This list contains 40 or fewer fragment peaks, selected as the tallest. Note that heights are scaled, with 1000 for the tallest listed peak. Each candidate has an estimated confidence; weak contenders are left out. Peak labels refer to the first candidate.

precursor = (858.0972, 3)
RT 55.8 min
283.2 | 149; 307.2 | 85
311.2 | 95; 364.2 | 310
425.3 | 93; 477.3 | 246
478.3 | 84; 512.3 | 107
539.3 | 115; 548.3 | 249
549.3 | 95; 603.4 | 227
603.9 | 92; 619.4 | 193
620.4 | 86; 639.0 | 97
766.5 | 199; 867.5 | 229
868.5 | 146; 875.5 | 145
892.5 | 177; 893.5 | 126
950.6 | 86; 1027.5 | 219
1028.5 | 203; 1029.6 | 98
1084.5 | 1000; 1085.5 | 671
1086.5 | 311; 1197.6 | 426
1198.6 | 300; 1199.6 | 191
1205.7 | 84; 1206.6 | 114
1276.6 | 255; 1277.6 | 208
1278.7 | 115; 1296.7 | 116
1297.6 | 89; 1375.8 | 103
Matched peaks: y(2) at 307.2, y(3) at 364.2, y(4) at 477.3, y(5) at 548.3, y(6) at 619.4, y(7) at 766.5, y(8) at 867.5, y(9) at 1027.5, y(10) at 1084.5, y(11) at 1197.6, y(12) at 1296.7, b(2) at 311.2, b(3) at 425.3, b(4) at 512.3, b(8) at 892.5, b(11)²⁺ at 539.3, b(13) at 1205.7, b(13)²⁺ at 603.4, b(14) at 1276.6, b(14)²⁺ at 639.0, b(15) at 1375.8, b(8)-NH3 at 875.5, a(2) at 283.2, y(4) M+1 at 478.3, y(5) M+1 at 549.3, y(6) M+1 at 620.4, y(8) M+1 at 868.5, b(8) M+1 at 893.5, y(10) M+1 at 1085.5, y(11) M+1 at 1198.6, b(14) M+1 at 1277.6, y(12) M+1 at 1297.6
Call: FYNSPVALGAGAGAVLGC[Carbamidomethyl]TFAALGC[Carbamidomethyl]K (confidence 99%)
Mods: carbamidomethylation on C18 and carbamidomethylation on C25
Calculated monoisotopic mass: 2571.2614 Da
Mass error: +3.3 ppm
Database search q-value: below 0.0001

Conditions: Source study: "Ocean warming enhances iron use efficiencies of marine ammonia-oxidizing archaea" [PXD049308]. Organism: Nitrosopumilus maritimus SCM1. Sample details: strain: SCM1; material: whole cells; medium: trace metal clean medium with 1 mM ammonia. Proteolysis was carried out with trypsin. Run on Orbitrap Fusion. Expect fragment mass errors of up to 0.5 m/z.